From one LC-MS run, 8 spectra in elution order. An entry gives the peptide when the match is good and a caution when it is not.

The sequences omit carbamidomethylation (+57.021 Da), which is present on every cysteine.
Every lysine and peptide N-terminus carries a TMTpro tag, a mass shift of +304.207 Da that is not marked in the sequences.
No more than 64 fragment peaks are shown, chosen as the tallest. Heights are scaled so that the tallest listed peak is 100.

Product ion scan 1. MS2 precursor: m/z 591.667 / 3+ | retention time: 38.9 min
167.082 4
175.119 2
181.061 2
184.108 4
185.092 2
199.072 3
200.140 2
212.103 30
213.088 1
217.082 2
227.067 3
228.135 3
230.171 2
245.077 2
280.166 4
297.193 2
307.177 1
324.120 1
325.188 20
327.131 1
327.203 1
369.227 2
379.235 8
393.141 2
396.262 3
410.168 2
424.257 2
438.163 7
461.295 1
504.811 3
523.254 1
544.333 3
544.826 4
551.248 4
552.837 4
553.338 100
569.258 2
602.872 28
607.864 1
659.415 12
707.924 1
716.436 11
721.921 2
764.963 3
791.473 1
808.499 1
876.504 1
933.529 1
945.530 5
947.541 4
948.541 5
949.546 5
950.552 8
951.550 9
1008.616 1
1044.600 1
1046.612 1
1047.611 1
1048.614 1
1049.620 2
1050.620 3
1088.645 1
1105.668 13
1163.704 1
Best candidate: none found

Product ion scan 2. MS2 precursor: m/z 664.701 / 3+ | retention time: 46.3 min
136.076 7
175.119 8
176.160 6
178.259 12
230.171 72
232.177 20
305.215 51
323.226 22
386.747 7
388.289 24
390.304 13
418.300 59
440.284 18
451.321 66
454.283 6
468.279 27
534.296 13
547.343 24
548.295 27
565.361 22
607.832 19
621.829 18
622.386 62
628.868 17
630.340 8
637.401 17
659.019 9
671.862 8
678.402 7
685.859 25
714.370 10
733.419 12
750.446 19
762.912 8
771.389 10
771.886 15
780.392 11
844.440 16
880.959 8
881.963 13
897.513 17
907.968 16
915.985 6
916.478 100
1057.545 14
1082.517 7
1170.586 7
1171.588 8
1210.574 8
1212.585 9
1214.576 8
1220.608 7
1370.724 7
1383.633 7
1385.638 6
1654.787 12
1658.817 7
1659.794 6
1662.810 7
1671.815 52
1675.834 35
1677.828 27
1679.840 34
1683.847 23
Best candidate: unassigned

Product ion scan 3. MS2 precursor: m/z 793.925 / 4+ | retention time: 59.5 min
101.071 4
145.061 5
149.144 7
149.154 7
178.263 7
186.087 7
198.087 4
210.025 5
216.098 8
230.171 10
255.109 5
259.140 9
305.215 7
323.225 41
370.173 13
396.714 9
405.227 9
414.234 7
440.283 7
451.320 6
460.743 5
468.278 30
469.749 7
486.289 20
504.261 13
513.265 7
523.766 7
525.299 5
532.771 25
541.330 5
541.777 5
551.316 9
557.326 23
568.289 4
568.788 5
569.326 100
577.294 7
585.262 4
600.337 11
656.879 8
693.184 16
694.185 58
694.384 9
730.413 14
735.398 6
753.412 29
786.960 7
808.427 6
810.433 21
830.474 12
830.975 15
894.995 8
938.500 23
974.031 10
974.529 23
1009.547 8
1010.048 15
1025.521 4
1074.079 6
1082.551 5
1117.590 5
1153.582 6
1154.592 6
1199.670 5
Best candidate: unassigned

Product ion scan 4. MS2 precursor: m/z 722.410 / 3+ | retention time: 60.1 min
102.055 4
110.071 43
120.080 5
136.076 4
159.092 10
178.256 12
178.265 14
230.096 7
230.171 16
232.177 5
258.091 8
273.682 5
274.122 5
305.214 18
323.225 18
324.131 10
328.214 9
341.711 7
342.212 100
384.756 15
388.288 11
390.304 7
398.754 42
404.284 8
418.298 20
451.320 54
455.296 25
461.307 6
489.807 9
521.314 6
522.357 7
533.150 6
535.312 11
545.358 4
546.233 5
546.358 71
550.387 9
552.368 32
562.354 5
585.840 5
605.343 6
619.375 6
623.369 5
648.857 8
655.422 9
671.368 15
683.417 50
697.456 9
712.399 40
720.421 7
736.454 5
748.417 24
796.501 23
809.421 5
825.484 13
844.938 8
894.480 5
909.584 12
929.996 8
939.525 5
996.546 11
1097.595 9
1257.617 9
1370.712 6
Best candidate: unassigned
Part of the spectrum fits: IQHILCTGNLCTK (3+, m/z 722.74): y1 451.32, b2 546.36, y2 552.37, b3 683.42, y3 712.40, b4 796.50, y4 825.48, b5 909.58, y5 939.53, y6 996.55, y7 1097.60, y8 1257.62, y9 1370.71

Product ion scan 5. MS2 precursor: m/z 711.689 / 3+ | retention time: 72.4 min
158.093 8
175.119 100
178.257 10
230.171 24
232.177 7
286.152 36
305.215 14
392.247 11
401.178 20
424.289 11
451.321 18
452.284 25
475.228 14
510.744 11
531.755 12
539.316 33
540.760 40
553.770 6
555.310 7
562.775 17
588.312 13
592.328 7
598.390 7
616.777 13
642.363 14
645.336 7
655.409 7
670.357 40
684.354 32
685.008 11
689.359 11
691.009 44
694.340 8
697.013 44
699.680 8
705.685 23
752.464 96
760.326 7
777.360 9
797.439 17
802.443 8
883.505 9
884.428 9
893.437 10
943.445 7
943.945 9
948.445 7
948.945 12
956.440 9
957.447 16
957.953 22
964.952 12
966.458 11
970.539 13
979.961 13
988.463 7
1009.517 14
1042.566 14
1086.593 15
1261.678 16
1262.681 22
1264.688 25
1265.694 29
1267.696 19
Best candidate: unidentified
Part of the spectrum fits: FSMPGFK (2+, m/z 711.41): y1 451.32, b2 539.32, y2 598.39, y3 655.41, b3 670.36, y4 752.46, y5 883.51, y6 970.54

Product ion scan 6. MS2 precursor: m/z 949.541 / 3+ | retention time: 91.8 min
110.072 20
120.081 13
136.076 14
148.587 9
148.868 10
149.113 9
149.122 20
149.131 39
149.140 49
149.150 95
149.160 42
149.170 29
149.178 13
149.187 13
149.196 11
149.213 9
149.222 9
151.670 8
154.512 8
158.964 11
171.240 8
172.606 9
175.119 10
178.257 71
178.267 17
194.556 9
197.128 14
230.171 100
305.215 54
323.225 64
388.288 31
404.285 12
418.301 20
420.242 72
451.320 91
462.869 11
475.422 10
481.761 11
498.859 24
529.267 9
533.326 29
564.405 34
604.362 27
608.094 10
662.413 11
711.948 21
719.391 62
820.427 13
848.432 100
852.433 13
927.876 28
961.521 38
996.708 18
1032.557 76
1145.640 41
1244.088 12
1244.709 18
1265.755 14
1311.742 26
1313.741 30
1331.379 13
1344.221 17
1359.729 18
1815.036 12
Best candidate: none found

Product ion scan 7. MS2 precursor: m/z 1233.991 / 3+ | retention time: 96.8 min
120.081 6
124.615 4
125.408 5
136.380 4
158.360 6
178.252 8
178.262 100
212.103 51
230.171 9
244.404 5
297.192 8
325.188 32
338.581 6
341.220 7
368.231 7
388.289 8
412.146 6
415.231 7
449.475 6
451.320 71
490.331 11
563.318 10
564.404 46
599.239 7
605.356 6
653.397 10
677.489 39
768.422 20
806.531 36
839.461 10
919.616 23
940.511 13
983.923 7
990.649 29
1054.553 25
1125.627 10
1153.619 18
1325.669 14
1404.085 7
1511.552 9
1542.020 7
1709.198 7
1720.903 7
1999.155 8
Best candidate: no confident match

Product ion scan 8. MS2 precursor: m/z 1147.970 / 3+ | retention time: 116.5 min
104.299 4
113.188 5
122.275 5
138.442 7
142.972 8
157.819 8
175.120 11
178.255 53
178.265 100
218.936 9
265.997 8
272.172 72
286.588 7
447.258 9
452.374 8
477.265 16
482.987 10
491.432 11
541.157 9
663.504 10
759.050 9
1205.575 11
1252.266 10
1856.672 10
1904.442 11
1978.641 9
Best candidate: unassigned

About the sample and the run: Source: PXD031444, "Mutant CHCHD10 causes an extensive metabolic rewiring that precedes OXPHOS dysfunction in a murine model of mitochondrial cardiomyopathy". The sample originates from Mus musculus. Sample details: material: heart. Digestion enzyme: trypsin. Note that the data were acquired on Orbitrap Fusion Lumos with HCD fragmentation.